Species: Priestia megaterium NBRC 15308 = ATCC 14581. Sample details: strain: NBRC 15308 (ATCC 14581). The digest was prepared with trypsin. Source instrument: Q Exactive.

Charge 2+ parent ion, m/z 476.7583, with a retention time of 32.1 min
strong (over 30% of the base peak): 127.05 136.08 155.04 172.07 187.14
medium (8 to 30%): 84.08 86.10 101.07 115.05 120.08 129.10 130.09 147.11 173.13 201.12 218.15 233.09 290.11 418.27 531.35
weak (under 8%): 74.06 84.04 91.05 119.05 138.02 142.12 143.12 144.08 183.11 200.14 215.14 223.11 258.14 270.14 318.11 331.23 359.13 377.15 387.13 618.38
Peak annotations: 147.11 = y1+, 218.15 = y2+, 331.23 = y3+, 418.27 = y4+, 531.35 = y5+, 618.38 = y6+, 172.07 = b2+, 129.10 = y1-H2O+, 130.09 = y1-NH3+, 200.14 = y2-H2O+, 201.12 = y2-NH3+, 155.04 = b2-NH3+, 318.11 = b3-NH3+, 144.08 = a2+, 84.08 = imm K-NH3, 86.10 = imm L/I, 136.08 = imm Y
ID: GNYSISIAK (confidence 0.99)
Mods: none; Elemental formula: C42H69N11O14; Explained intensity: 60%; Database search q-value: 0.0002; Protein match: Amidase enhancer domain protein (lytB, A0A0B6AHN6); Species: Priestia megaterium; Precursor neutral mass: 951.502 Da; Order taken from the database: G1-N2